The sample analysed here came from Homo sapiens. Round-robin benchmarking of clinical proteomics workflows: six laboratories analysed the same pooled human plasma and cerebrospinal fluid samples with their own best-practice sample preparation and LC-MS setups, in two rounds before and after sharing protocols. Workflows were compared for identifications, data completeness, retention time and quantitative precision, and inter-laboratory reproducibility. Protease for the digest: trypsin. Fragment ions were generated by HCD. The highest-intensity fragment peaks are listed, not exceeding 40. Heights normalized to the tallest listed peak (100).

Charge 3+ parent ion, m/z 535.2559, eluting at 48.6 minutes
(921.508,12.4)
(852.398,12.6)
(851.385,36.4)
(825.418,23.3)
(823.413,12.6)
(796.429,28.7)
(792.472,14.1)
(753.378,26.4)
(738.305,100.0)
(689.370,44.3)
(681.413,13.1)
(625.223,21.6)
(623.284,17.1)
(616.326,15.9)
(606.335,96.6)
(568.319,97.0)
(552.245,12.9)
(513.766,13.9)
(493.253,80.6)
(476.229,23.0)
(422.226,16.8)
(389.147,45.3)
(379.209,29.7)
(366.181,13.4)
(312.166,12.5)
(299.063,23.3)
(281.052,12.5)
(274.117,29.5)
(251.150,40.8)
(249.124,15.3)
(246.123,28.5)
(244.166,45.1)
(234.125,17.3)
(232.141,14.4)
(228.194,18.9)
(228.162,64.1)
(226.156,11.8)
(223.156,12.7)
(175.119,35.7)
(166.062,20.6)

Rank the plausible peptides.
IHDGEADIM(ox)INFGR 99%

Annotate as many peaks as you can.
175.119 -> y1 | 223.156 -> a2 | 232.141 -> y2 | 251.150 -> b2 | 366.181 -> b3 | 379.209 -> y3 | 476.229 -> y4-NH3 | 493.253 -> y4 | 552.245 -> b5 | 606.335 -> y5 | 623.284 -> b6 | 689.370 -> y6-CH4SO | 738.305 -> b7 | 753.378 -> y6 | 851.385 -> b8

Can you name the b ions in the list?
b2, b3, b5, b6, b7 and b8.